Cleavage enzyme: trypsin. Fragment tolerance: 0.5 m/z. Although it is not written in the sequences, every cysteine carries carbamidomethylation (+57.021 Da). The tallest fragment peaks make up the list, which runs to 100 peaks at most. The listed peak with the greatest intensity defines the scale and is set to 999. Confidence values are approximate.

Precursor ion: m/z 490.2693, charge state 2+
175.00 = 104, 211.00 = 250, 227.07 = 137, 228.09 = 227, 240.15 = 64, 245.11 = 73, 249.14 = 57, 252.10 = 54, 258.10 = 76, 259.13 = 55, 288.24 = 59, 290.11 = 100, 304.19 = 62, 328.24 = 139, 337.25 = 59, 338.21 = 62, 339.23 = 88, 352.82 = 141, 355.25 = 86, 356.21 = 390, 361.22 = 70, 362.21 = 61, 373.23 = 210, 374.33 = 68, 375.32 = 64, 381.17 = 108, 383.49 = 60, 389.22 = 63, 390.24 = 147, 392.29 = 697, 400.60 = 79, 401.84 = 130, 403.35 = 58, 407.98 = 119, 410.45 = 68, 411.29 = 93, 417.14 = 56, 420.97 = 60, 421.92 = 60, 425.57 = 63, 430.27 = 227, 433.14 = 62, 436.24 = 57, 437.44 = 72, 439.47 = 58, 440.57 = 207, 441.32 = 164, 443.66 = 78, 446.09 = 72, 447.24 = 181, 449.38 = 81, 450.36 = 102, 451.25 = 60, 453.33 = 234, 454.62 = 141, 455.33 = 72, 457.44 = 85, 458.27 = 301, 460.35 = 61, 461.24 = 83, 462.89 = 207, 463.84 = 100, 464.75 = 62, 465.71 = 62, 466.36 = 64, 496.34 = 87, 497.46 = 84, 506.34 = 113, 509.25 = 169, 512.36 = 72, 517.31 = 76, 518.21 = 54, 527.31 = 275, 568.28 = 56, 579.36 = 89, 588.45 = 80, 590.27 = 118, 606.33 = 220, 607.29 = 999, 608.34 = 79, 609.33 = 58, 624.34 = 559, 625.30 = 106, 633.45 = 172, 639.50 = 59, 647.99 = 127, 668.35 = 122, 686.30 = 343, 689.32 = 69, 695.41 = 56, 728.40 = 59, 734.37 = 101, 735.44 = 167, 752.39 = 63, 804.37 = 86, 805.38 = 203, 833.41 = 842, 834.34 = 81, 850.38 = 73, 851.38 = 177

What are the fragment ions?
{"y3 +PEK": 373.23, "y4 +G": 430.27, "y5 +P": 527.31, "y6 +P": 624.34, "y7 +Q": 752.39, "b2 +AR": 228.09, "b3 +Q": 356.21, "b4 +P": 453.33, "b6 +PG": 607.29, "b8 +PE": 833.41, "y2-H2O": 258.10, "y3-H2O": 355.25, "y5-H2O": 509.25, "y6-H2O": 606.33, "y7-H2O": 734.37, "b3-H2O": 338.21, "b3-NH3": 339.23, "b4-NH3": 436.24, "b6-NH3": 590.27, "b7-H2O": 686.30, "a3": 328.24, "y3 M+1": 374.33, "b6 M+1": 608.34, "y6 M+1": 625.30, "b8 M+1": 834.34}

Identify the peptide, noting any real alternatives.
ARQPPGPEK - very high

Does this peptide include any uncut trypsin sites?
Total missed: 1 (after R2).

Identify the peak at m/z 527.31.
Identity of m/z 527.31: y5 - the last 5 residues (PGPEK), charge 1+.

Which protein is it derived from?
Rho GTPase-activating protein 32 (Arhgap32, Q811P8, Mus musculus), residues 1955 to 1963.